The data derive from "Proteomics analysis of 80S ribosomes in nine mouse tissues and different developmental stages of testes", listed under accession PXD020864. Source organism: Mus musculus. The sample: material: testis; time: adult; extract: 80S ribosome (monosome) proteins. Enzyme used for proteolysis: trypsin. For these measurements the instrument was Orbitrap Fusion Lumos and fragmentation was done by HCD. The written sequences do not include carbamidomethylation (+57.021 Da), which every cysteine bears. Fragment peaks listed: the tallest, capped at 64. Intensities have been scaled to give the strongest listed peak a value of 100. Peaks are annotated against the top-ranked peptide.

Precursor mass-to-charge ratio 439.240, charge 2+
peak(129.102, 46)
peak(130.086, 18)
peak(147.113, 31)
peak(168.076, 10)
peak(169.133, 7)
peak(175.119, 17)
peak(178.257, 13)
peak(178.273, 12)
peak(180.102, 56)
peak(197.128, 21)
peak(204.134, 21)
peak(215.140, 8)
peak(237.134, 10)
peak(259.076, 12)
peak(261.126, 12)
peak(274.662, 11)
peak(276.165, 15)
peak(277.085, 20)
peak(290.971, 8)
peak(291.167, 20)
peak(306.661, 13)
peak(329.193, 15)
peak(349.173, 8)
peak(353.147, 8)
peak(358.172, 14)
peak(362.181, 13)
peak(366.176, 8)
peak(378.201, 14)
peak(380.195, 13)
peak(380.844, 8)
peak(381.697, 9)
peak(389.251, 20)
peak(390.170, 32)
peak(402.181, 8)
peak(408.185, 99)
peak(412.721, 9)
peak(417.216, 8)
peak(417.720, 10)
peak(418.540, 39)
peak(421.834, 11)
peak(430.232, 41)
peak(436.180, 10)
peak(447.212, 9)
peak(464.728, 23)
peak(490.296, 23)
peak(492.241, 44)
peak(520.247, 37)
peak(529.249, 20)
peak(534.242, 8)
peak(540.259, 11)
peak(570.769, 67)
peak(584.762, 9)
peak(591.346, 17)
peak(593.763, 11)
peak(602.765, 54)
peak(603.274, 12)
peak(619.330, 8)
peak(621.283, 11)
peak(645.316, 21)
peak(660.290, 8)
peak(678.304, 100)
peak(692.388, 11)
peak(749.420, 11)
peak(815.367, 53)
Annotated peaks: 168.076 b2-H2O, 175.119 y1, 276.165 y2, 389.251 y3, 430.232 p-H2O^2+, 490.296 y4, 591.346 y5, 692.388 y6, 749.420 y7
Best match: QGTTTLTR
Reliability: fairly confident
Other candidates: none
Explained intensity: 12%; Bonds covered: 7 of 7; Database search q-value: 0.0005; Protein's organism: Mus musculus; Order taken from the database: none